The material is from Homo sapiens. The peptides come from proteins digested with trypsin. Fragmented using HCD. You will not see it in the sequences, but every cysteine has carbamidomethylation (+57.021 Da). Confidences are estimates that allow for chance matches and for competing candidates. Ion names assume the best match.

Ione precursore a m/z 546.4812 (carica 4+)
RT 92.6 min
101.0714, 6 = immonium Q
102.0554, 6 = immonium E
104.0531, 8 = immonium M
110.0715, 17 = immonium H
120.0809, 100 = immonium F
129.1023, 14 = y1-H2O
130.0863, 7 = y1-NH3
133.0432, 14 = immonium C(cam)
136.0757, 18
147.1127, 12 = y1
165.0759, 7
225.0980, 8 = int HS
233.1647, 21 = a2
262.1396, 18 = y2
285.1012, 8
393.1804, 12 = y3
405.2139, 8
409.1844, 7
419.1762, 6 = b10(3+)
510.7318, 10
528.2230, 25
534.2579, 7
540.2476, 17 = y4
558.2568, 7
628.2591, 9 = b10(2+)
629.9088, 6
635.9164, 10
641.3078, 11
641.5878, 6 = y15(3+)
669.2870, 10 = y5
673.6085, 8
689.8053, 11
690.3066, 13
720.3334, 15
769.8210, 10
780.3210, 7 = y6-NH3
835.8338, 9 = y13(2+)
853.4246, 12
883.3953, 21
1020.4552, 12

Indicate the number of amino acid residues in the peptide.
It contains 17 residues.

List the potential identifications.
FLN[Deamidated]HSTEHQCMQEFMDK
Conf.: fairly high
Runners-up: FLNHSTEHQ[Deamidated]CMQEFMDK, very low

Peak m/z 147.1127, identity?
The peak at m/z 147.1127 is y1: the last residue (K), charge 1+.

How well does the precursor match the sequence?
Theoretical m/z 546.4802; mass error +1.8 ppm.

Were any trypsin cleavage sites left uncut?
No, none.

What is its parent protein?
Histamine N-methyltransferase (HNMT, P50135), residues 22 to 38.